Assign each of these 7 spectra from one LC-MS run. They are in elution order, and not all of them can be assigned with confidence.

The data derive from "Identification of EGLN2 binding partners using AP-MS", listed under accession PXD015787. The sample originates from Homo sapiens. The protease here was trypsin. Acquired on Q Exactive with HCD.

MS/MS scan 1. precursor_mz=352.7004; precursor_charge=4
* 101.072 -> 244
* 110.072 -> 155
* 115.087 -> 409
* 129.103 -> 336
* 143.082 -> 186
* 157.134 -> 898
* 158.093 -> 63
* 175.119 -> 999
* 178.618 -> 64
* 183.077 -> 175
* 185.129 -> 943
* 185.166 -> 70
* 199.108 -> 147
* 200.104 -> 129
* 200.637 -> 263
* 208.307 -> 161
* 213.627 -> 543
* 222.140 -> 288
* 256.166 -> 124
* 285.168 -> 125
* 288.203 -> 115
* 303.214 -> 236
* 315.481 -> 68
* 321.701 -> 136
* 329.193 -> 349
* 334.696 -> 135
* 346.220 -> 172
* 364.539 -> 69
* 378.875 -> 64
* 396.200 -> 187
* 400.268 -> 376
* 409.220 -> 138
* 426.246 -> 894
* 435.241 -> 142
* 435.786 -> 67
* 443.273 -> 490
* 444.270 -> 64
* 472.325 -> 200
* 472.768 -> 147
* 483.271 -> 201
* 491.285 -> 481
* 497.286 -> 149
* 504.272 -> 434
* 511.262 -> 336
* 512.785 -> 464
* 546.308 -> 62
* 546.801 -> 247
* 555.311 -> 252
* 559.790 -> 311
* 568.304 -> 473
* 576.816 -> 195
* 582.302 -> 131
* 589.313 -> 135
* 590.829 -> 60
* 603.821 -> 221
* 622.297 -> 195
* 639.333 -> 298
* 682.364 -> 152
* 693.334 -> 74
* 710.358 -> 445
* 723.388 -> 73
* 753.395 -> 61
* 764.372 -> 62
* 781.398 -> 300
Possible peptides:
1. LAAQGARPEAPK(carb)R	0.90
Monoisotopic mass: 1406.7742 Da; Protein: Prolyl hydroxylase EGLN2 (EGLN2, Q96KS0); Taxon: Homo sapiens; Residues whose order the peaks leave open: L1-A2, G5-R7, P8-A10
Explained peaks: 101.072: imm Q, 115.087: int AA-CO, 143.082: int AA, 157.134: a2, 158.093: y1-NH3, 175.119: y1, 185.129: b2, 200.104: int AQ, 213.627: y3-NH3²⁺, 222.140: y3²⁺, 256.166: b3, 285.168: int GAR, 329.193: y2-NH3, 334.696: b7²⁺, 346.220: y2, 426.246: y3-NH3, 443.273: y3, 497.286: y4-NH3, 504.272: y9-NH3²⁺, 512.785: y9²⁺, 568.304: y10-NH3²⁺, 576.816: y10²⁺, 603.821: y11-NH3²⁺

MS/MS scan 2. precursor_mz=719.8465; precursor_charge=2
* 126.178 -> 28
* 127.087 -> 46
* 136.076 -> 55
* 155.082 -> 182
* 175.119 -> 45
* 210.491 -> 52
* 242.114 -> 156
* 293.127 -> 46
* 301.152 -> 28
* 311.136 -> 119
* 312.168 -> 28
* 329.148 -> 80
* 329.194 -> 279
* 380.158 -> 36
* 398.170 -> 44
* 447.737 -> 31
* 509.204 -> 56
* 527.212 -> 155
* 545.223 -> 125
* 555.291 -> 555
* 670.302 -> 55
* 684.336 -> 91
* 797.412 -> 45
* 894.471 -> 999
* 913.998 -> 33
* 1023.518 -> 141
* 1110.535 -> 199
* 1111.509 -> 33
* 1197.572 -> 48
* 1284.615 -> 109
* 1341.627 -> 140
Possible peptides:
1. PGSSSEPLEPEPGR	0.99
Monoisotopic mass: 1437.6736 Da; Protein: Prolyl hydroxylase EGLN2 (EGLN2, Q96KS0); Taxon: Homo sapiens; Residues whose order the peaks leave open: P10-E11, P12-G13
Explained peaks: 127.087: a2, 155.082: b2, 175.119: y1, 242.114: b3, 301.152: a4, 311.136: b4-H2O, 312.168: y3-NH3, 329.148: b4, 329.194: y3, 398.170: b5-H2O, 447.737: y8²⁺, 527.212: b6-H2O, 545.223: b6, 555.291: y5, 684.336: y6, 797.412: y7, 894.471: y8, 1023.518: y9, 1110.535: y10, 1197.572: y11, 1284.615: y12, 1341.627: y13

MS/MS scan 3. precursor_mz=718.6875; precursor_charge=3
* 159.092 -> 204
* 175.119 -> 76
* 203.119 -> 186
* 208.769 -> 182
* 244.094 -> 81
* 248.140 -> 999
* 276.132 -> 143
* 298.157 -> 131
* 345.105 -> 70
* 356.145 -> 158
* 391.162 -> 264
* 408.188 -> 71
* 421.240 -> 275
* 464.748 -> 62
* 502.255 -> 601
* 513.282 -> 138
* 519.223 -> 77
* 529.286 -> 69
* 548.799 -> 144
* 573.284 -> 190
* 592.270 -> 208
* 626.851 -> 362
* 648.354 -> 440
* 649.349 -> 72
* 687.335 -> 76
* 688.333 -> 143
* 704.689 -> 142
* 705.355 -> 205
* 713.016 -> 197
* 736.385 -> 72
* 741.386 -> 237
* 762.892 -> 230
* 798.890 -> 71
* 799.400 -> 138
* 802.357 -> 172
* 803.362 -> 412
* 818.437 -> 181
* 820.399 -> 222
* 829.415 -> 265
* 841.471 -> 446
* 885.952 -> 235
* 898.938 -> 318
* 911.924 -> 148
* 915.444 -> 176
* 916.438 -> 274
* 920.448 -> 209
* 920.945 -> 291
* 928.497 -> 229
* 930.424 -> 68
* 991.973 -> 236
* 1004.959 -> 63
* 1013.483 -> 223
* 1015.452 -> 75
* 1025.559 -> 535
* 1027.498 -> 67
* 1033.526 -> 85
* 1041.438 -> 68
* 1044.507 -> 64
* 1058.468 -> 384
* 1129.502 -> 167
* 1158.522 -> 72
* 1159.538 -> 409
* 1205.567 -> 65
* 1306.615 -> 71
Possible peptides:
1. K(carb)WAEDGGDAPSPSKRPWAR	0.25
2. KWAEDGGDAPSPSK(carb)RPWAR	0.10
Localization is not certain.
Explained peaks (top candidate): 159.092: imm W, 175.119: y1, 529.286: y4, 626.851: y11²⁺, 713.016: p-NH3³⁺, 741.386: y14²⁺, 798.890: y15²⁺, 898.938: y17²⁺, 991.973: y18²⁺

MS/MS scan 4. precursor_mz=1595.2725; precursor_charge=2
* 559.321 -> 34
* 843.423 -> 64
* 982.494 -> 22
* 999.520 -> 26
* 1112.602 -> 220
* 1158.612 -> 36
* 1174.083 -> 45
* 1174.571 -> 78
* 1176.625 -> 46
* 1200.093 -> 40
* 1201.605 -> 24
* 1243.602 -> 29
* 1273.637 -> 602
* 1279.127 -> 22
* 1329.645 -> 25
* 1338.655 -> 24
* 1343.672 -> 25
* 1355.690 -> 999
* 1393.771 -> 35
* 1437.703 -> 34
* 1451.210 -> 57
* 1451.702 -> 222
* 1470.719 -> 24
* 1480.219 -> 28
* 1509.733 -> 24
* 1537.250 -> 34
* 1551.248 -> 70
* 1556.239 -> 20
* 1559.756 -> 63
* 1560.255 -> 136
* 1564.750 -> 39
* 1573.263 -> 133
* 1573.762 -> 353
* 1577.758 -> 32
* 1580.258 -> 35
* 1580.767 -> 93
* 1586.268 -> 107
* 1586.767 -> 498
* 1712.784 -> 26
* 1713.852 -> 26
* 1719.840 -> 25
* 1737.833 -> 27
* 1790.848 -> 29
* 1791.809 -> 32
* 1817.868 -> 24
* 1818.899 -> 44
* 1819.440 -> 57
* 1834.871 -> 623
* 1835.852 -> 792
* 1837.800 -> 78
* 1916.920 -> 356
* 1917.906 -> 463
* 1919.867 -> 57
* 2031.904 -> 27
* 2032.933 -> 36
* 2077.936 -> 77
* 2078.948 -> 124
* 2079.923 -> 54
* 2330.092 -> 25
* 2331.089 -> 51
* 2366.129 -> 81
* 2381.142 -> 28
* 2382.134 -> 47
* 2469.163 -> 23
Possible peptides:
1. ATATSTTASPLRDGFGGQDGGELRPLQSEGAAA	0.90
Monoisotopic mass: 3188.5334 Da; Protein: Prolyl hydroxylase EGLN2 (EGLN2, Q96KS0); Taxon: Homo sapiens; Residues whose order the peaks leave open: T2-R12, G14-Q18, G20-E22, P25-L26, Q27-E29, G30-A33
Explained peaks: 843.423: y9, 982.494: y10-NH3, 999.520: y10, 1112.602: y11, 1158.612: b12, 1174.083: b24²⁺, 1273.637: b13, 1279.127: b26²⁺, 1338.655: y14-NH3, 1355.690: y14, 1451.210: b29²⁺, 1470.719: y15, 1551.248: y32-NH3²⁺, 1559.756: y32²⁺, 1560.255: y32²⁺ M+1, 1573.762: b17-H2O, 1580.767: y16-H2O, 1586.268: p-H2O²⁺, 1586.767: p-NH3²⁺, 1719.840: b18, 1834.871: b19, 1916.920: y20, 2031.904: y21, 2077.936: b22, 2078.948: b22 M+1, 2330.092: b24-NH3, 2331.089: b24-NH3 M+1, 2381.142: y24-NH3, 2382.134: y24-NH3 M+1

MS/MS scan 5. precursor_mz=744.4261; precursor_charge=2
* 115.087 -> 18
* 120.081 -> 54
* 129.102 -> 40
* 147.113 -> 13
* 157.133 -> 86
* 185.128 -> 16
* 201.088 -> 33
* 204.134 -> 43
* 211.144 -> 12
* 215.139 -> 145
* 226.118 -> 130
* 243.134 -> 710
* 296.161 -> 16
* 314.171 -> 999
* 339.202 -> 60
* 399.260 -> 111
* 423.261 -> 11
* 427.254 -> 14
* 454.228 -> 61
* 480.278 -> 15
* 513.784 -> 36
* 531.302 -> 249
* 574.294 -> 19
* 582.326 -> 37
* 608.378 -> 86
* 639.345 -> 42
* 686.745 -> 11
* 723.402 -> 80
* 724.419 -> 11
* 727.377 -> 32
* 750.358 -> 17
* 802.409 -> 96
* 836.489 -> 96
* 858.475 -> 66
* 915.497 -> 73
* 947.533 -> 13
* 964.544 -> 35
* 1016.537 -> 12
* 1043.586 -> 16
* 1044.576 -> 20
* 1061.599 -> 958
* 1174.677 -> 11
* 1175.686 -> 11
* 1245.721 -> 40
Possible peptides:
1. IEAIPQIDK(cam)YLK	0.70
Explained peaks: 129.102: y1-H2O, 147.113: y1, 157.133: int AI-CO, 185.128: int AI, 201.088: int EA, 211.144: int IP, 215.139: a2, 226.118: int PQ, 243.134: b2, 296.161: b3-H2O, 314.171: b3, 339.202: int IPQ, 399.260: a4, 423.261: y3, 427.254: b4, 454.228: int PQID, 531.302: y8²⁺, 608.378: y4, 639.345: int PQIDK(cam), 723.402: y5, 802.409: int PQIDK(cam)Y, 836.489: y6, 964.544: y7, 1043.586: y8-H2O, 1044.576: y8-NH3, 1061.599: y8, 1174.677: y9, 1175.686: y9 M+1, 1245.721: y10

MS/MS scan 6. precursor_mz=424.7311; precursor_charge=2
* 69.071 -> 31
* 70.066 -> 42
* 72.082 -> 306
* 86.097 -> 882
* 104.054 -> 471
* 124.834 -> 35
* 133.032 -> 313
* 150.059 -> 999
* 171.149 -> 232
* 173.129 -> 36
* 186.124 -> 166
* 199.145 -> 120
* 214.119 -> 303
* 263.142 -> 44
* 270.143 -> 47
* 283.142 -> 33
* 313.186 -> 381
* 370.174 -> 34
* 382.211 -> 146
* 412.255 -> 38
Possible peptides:
1. VVNVSSIM	0.98
Monoisotopic mass: 847.4473 Da; Protein: Carbonyl reductase [NADPH] 1 (CBR1, P16152); Taxon: Homo sapiens; Residues whose order the peaks leave open: none
Explained peaks: 72.082: imm V, 86.097: imm L/I, 104.054: imm M, 150.059: y1, 171.149: a2, 186.124: int VN-CO, 199.145: b2, 214.119: int VN, 263.142: y2, 313.186: b3, 412.255: b4

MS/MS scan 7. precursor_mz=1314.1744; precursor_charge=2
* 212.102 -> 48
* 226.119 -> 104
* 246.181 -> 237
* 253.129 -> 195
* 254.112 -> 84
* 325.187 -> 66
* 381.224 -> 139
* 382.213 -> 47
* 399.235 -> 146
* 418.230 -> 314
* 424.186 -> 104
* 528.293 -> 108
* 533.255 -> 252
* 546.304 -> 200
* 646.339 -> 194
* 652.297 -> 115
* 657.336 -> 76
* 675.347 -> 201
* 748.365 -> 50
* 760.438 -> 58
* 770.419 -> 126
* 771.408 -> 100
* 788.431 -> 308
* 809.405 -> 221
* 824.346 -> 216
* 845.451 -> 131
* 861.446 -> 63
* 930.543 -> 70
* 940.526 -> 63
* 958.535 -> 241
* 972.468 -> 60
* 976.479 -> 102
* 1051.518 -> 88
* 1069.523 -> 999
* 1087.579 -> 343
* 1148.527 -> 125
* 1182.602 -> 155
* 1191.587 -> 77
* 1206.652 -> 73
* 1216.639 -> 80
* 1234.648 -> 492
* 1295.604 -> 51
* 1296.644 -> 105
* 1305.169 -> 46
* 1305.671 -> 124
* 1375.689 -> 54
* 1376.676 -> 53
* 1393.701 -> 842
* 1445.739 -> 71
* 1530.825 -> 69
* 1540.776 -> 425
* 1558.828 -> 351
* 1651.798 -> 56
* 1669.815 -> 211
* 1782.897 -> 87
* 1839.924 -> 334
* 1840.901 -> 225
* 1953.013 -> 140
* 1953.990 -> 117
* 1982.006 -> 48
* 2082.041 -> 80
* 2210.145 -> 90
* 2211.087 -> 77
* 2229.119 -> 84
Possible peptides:
1. (fo)-NKKFELGLEFPNLPYYIDGDVK	0.85
Monoisotopic mass: 2626.3319 Da; Protein: Glutathione S-transferase class-mu 26 kDa isozyme (P08515); Taxon: Schistosoma japonicum; Residues whose order the peaks leave open: N1-K3, G19-D20, V21-K22
Explained peaks: 212.102: int PN, 246.181: y2, 253.129: b2-H2O, 254.112: b2-NH3, 325.187: int PNL, 381.224: b3-H2O, 382.213: b3-NH3, 399.235: b3, 418.230: y4, 424.186: int PYY, 528.293: b4-H2O, 533.255: y5, 546.304: b4, 646.339: y6, 652.297: int PYYID, 657.336: b5-H2O, 675.347: b5, 748.365: int PNLPYY, 760.438: a6, 770.419: b6-H2O, 771.408: b6-NH3, 788.431: b6, 809.405: y7, 845.451: b7, 930.543: a8, 940.526: b8-H2O, 958.535: b8, 972.468: y8, 1051.518: y9-H2O, 1069.523: y9, 1087.579: b9, 1182.602: y10, 1191.587: b20²⁺, 1206.652: a10, 1216.639: b10-H2O, 1234.648: b10, 1296.644: y11, 1305.169: p-H2O²⁺, 1305.671: p-NH3²⁺, 1375.689: y12-H2O, 1376.676: y12-NH3, 1393.701: y12, 1445.739: b12, 1530.825: a13, 1540.776: y13, 1558.828: b13, 1651.798: y14-H2O, 1669.815: y14, 1782.897: y15, 1839.924: y16, 1953.013: y17, 1982.006: b16, 2082.041: y18, 2211.087: y19-H2O, 2229.119: y19